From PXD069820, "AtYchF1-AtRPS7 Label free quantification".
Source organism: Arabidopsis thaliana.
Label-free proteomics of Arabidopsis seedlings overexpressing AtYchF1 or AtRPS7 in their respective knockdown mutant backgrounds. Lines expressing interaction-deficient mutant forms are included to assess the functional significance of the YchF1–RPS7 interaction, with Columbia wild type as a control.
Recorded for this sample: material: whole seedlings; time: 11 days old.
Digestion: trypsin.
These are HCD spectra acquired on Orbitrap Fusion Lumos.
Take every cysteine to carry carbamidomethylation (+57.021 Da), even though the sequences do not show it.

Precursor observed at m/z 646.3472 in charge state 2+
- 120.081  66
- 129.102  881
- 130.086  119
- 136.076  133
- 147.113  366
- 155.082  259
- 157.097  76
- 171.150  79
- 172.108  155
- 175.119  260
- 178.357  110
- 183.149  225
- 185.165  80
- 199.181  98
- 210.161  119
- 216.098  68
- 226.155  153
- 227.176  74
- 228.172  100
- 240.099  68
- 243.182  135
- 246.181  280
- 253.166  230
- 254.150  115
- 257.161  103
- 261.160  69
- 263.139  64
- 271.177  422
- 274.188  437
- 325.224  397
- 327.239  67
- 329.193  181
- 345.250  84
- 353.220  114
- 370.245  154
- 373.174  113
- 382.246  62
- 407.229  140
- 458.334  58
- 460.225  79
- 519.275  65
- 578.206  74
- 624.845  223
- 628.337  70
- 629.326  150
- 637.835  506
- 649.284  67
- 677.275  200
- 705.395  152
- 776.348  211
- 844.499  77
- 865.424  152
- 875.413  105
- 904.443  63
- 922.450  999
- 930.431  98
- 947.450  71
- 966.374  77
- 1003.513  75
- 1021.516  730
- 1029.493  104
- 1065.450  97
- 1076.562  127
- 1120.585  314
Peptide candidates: {"[+43.0058]-KVVGCSCLVVK": "90%"}
Mods: carbamylation on the N-terminus
Molecular formula: C54H98N16O16S2
Intensity explained: 57%
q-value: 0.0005
Precursor neutral mass: 1290.680 Da
Order taken from the database: S6-C7
Peak assignments: 129.102 [y1-H2O]; 130.086 [y1-NH3]; 147.113 [y1]; 157.097 [int(VG)]; 172.108 [b1]; 228.172 [y2-H2O]; 243.182 [a2]; 246.181 [y2]; 253.166 [b2-H2O]; 254.150 [b2-NH3]; 271.177 [b2]; 327.239 [y3-H2O]; 345.250 [y3]; 353.220 [b3-NH3]; 370.245 [b3]; 458.334 [y4]; 460.225 [int(SCLV)]; 637.835 [prec-NH3++]; 705.395 [y6]; 865.424 [y7]; 904.443 [y8-H2O]; 922.450 [y8]; 947.450 [b8]; 1003.513 [y9-H2O]; 1021.516 [y9]; 1029.493 [b9-NH3]; 1120.585 [y10]